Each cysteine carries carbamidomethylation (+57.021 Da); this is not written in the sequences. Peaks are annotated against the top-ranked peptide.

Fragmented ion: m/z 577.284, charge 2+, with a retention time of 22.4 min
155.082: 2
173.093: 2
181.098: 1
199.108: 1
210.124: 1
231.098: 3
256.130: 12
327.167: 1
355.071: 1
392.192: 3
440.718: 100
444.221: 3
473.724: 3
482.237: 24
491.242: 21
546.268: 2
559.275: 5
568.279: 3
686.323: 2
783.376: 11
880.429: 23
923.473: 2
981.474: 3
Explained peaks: 155.082 -> b2-H2O; 173.093 -> b2; 181.098 -> TP-H2O internal; 199.108 -> TP internal; 231.098 -> y2; 256.130 -> b3-H2O; 392.192 -> y7 2+; 440.718 -> y8 2+; 444.221 -> y4; 482.237 -> y9-H2O 2+; 491.242 -> y9 2+; 568.279 -> p-H2O 2+; 686.323 -> y6; 783.376 -> y7; 880.429 -> y8; 923.473 -> b9; 981.474 -> y9
Peptide: ATTPPNQGRPD (firm)
Mods: none
Molecular formula: C47H76N16O18
Matched intensity: 94%
Protein's organism: Homo sapiens
Order taken from the database: A1-T2, N6-Q7, G8-R9, P10-D11

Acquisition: Material from Homo sapiens was analysed. The method of fragmentation was HCD.